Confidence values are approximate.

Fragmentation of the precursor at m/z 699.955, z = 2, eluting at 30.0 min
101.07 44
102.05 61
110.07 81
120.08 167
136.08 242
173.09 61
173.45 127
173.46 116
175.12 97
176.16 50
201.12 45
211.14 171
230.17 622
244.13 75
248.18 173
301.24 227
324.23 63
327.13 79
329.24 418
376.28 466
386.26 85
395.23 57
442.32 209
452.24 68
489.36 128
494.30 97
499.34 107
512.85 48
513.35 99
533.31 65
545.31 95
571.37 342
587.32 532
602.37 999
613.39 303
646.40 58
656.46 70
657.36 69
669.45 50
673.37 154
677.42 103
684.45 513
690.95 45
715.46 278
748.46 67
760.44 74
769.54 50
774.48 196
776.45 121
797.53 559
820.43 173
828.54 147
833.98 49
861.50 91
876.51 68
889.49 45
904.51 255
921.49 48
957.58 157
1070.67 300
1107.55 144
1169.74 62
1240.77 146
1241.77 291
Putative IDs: {"[+229.1629]-VIELLPEK[+229.1629]": "very strong"}
Modified residues: a TMT 6/10/11-plex tag on the N-terminus and a TMT 6/10/11-plex tag on K8 | Chemical formula: C60[13C]8H117N11[15N]2O17 | Calculated mass: 1397.8899 Da | Intensity explained: 52% | Bond coverage: 6 of 7 | Species: Homo sapiens | Neutral mass: 1397.895 Da | Order taken from the database: P6-E7
What each peak is: 102.05 -> immonium E; 211.14 -> LP internal; 230.17 -> intact tag; 301.24 -> a1; 324.23 -> LLP internal; 329.24 -> b1; 376.28 -> y1; 442.32 -> b2; 571.37 -> b3; 602.37 -> y3; 656.46 -> a4; 684.45 -> b4; 690.95 -> prec-H2O^2; 715.46 -> y4; 769.54 -> a5; 797.53 -> b5; 828.54 -> y5; 957.58 -> y6; 1070.67 -> y7

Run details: The specimen is from Homo sapiens. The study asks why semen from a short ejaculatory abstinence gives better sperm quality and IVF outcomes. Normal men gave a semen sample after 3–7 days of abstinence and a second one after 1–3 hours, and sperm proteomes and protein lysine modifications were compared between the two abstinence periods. Sample details: material: sperm from semen; clinical group: normal. Digest: trypsin. Fragmentation was carried out by HCD, with Orbitrap Fusion as the instrument.